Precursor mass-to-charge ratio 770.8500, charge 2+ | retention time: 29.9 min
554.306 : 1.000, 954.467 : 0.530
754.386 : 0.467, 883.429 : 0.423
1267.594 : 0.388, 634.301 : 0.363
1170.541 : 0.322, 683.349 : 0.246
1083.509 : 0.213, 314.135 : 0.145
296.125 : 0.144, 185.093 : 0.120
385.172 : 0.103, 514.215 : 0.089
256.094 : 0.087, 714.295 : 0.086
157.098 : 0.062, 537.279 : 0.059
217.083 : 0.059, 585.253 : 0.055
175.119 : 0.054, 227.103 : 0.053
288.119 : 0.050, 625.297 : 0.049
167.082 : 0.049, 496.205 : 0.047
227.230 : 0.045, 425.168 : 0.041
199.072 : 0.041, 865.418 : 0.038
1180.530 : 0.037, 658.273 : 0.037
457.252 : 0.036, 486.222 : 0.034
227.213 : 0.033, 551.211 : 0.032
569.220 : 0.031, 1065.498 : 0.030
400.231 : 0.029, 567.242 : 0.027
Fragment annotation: 175.119 is y1 +R | 400.231 is y4 +GPA | 457.252 is y5 +G | 554.306 is y6 +P | 683.349 is y7 +E | 754.386 is y8 +A | 883.429 is y9 +E | 954.467 is y10 +A | 1083.509 is y11 +E | 1170.541 is y12 +S | 1267.594 is y13 +P | 634.301 is y13²⁺ | 658.273 is b7 | 537.279 is y6-NH3 | 865.418 is y9-H2O | 1065.498 is y11-H2O | 625.297 is y13-H2O²⁺ | 256.094 is b3-H2O | 569.220 is b6-H2O | 157.098 is int(PS-CO) | 167.082 is int(PS-H2O) | 185.093 is int(PS) | 199.072 is int(SE-H2O) | 217.083 is int(SE) | 227.103 is int(EP) | 288.119 is int(SEA) | 296.125 is int(SEP-H2O) | 314.135 is int(SEP) | 385.172 is int(PSEA) | 514.215 is int(PSEAE) | 585.253 is int(PSEAEA)
Interpretation: GSEPSEAEAEPGGPAR - secure
Elemental formula: C62H97N19O27
Calculated mass: 1539.6801 Da
Bond coverage: 11 of 15
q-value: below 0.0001
Measured neutral mass: 1539.685 Da

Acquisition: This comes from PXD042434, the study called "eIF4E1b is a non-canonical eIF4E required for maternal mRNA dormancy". The material is from Danio rerio. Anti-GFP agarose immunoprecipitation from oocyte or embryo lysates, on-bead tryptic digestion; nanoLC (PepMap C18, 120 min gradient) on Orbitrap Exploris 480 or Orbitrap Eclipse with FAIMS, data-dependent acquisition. Proteolysis was carried out with trypsin. Tandem mass spectra were obtained by HCD.